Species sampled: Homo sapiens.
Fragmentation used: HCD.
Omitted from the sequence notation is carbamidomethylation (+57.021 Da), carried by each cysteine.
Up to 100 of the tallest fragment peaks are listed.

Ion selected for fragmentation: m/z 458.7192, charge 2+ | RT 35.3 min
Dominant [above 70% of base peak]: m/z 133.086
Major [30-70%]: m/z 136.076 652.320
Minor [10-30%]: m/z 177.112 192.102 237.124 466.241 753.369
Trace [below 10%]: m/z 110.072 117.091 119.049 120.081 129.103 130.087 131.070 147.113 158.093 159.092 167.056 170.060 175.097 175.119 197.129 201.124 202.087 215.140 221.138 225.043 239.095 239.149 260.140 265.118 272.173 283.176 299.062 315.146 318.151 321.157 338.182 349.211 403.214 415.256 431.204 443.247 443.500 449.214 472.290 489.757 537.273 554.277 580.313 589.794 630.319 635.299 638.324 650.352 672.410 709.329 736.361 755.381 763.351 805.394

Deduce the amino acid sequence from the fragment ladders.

The precursor is at m/z 458.7192, its charge is 2+, and its neutral mass is 915.424 Da.

y series | from C-terminus | start H2O + H+ (19.018):
y1 175.119: +156.101 = R
y2 338.182: +163.063 = Y
y3 466.241: +128.059 = Q
y4 652.320: +186.079 = W
y5 753.369: +101.049 = T
From: last y ion; to: whole peptide (MH+); difference: 163.06 = Y

The peptide assignment is YTWQYR, for which the calculated mass is 915.424 Da.

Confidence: firm
Assignments: 175.119 y1 | 338.182 y2 | 466.241 y3 | 652.320 y4 | 753.369 y5 | 265.118 b2 | 158.093 y1-NH3 | 321.157 y2-NH3 | 449.214 y3-NH3 | 635.299 y4-NH3 | 318.151 y4-NH3²⁺ | 237.124 a2 | 315.146 WQ internal | 136.076 imm(Y) | 159.092 imm(W)